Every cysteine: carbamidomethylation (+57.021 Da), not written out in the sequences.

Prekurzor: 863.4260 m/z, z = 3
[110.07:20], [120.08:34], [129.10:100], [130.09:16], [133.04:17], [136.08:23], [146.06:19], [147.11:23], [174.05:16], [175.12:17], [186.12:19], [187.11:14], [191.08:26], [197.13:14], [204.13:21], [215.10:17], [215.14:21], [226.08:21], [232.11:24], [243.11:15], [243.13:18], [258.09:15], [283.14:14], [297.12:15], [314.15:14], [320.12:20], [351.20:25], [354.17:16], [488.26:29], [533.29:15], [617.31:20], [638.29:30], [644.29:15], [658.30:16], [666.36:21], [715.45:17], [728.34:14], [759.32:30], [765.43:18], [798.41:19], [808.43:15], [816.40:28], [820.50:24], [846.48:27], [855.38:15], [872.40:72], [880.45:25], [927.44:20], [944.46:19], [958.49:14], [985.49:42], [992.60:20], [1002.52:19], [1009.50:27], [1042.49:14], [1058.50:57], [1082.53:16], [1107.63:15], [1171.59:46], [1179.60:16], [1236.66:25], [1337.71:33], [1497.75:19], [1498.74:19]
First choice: none found
Observed mass: 2587.256 Da

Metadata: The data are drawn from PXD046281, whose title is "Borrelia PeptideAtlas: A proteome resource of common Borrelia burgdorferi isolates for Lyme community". This sample is of Borreliella burgdorferi origin. Sample conditions: run type: fraction series; strain: B31-5A4; extract: total proteome, high pH reversed-phase fractionation; fraction: fraction 8.